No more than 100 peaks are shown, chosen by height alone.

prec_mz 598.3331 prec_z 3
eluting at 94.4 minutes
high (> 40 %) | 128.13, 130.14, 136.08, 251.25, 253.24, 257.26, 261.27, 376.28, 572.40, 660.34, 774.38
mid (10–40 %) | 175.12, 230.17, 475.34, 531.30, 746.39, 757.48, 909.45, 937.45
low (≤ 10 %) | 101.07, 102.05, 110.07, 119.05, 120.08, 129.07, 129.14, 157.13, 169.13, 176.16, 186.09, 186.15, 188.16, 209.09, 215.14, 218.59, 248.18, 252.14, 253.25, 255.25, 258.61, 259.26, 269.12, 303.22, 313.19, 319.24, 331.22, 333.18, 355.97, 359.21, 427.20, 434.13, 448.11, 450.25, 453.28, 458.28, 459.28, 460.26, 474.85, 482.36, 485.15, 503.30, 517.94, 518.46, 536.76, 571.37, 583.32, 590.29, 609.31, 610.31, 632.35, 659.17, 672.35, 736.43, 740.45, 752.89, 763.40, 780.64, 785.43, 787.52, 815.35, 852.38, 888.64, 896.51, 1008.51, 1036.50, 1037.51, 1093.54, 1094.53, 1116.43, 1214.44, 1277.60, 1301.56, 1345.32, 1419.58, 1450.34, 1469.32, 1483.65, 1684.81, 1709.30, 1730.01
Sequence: (tmt)-ETAENYVGQPVK(tmt)
How sure: high, 99%
Chemical formula: C74[13C]8H131N17[15N]2O25
Theoretical neutral mass: 1791.9773 Da
Bonds covered: 11 of 11
Source protein: Molecular chaperone DnaK (MGAL_10B029984, A0A8B6FW92)
Precursor neutral mass: 1791.977 Da
Order not fixed by the main ion series: none
Peak identities:
m/z 376.28: y1
m/z 475.34: y2
m/z 572.40: y3
m/z 757.48: y5
m/z 359.21: b1
m/z 460.26: b2
m/z 531.30: b3
m/z 660.34: b4
m/z 774.38: b5
m/z 937.45: b6
m/z 1093.54: b8
m/z 740.45: y5-17
m/z 331.22: a1
m/z 503.30: a3
m/z 632.35: a4
m/z 746.39: a5
m/z 909.45: a6
m/z 186.09: GQ internal
m/z 101.07: imm. Q
m/z 102.05: imm. E
m/z 136.08: imm. Y
m/z 230.17: intact tag
m/z 128.13: reporter
m/z 129.14: reporter
m/z 130.14: reporter

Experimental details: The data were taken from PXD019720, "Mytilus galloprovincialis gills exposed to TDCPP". Source species: Mytilus galloprovincialis. Sample conditions: run type: fraction series; material: gills; mixed conditions: control, solvent control (acetone) and TDCPP 10 µg/L at 7 and 28 days; extract: high pH reversed-phase peptide fraction; fraction: fraction 3. Proteolysis was carried out with trypsin. Mass spectrometer used: LTQ Orbitrap Elite.